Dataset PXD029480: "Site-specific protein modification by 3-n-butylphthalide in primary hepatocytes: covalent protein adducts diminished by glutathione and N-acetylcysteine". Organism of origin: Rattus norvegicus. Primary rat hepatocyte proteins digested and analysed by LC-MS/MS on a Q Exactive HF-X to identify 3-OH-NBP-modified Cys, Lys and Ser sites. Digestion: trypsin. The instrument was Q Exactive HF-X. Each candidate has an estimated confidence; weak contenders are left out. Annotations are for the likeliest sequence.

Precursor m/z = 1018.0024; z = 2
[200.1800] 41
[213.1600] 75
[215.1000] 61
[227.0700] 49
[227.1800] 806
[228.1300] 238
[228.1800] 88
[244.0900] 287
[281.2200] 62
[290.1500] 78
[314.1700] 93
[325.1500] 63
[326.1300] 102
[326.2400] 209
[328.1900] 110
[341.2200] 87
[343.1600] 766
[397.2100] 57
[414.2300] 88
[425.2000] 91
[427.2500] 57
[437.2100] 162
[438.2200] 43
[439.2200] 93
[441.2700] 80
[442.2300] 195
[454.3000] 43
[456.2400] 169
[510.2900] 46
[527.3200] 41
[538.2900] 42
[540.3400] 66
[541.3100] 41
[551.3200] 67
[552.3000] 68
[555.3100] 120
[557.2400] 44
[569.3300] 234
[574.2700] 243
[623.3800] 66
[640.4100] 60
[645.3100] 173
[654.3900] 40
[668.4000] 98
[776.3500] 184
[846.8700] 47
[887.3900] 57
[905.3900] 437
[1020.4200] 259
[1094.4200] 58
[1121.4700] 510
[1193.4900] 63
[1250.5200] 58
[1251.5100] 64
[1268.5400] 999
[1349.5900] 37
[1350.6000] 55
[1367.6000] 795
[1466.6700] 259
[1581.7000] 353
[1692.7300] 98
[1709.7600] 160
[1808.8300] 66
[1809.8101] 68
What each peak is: 213.16 is int(LV), 290.15 is y2, 314.17 is int(DVV), 326.24 is b3, 341.22 is int(LVQ), 343.16 is int(VQD), 437.21 is y3, 442.23 is int(VQDV), 454.30 is b4, 551.32 is b5-H2O, 552.30 is b5-NH3, 557.24 is y4-NH3, 569.33 is b5, 574.27 is y4, 645.31 is y5, 668.40 is b6, 776.35 is y6, 846.87 is y14-NH3 2+, 887.39 is y7-H2O, 905.39 is y7, 1020.42 is y8, 1121.47 is y9, 1250.52 is y10-H2O, 1251.51 is y10-NH3, 1268.54 is y10, 1349.59 is y11-H2O, 1350.60 is y11-NH3, 1367.60 is y11, 1466.67 is y12, 1581.70 is y13, 1692.73 is y14-NH3, 1709.76 is y14, 1808.83 is y15
Candidate sequences:
1. LLVQDVVFTDEMAHFDR [secure]
Mods: none; Formula: C91H139N23O28S; Precursor error: +1.1 ppm; Observed mass: 2033.990 Da; Cleavage: one end was not made by the enzyme; Residues the ladder does not order: D16-R17